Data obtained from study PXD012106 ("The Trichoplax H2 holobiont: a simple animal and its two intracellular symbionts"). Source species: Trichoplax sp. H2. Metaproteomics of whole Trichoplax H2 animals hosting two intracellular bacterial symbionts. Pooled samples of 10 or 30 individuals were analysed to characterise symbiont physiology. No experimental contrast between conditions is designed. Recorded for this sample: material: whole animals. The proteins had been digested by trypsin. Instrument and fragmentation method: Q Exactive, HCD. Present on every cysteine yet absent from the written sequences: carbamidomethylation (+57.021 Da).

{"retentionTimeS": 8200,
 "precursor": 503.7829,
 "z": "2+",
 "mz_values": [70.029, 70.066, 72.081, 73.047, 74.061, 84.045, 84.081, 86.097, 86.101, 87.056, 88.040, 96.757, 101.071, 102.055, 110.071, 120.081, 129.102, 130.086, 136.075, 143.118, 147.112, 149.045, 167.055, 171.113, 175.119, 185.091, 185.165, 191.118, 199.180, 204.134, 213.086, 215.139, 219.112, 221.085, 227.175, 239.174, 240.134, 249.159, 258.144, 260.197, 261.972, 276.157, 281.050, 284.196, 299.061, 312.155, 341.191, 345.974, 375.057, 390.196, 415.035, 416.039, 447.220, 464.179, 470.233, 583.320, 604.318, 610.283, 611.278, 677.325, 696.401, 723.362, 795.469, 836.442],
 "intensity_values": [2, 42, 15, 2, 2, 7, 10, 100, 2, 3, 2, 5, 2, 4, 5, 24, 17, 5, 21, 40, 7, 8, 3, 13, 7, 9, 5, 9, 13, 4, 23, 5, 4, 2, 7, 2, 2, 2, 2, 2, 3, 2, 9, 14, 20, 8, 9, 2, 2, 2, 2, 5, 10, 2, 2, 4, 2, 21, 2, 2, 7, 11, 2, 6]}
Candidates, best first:
#1 GILLYGNEK: 99%
Modifications: none
Calculated monoisotopic mass: 1005.5495 Da
Matched intensity: 54%
Bond coverage: 7 of 8
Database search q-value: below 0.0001
Residues whose order the peaks leave open: G1-I2
Assigned peaks:
| m/z | ion |
|---|---|
| 147.112 | y1 +K |
| 276.157 | y2 +E |
| 390.196 | y3 +N |
| 447.220 | y4 +G |
| 610.283 | y5 +Y |
| 723.362 | y6 +L |
| 836.442 | y7 +L |
| 171.113 | b2 +GI |
| 284.196 | b3 +L |
| 129.102 | y1-H2O |
| 130.086 | y1-NH3 |
| 258.144 | y2-H2O |
| 143.118 | a2 |
| 199.180 | IL-CO internal |
| 227.175 | IL internal |
| 464.179 | YGNE internal |
| 84.045 | imm. E-H2O |
| 84.081 | imm. K-NH3 |
| 86.097 | imm. L/I |
| 87.056 | imm. N |
| 102.055 | imm. E |
| 136.075 | imm. Y |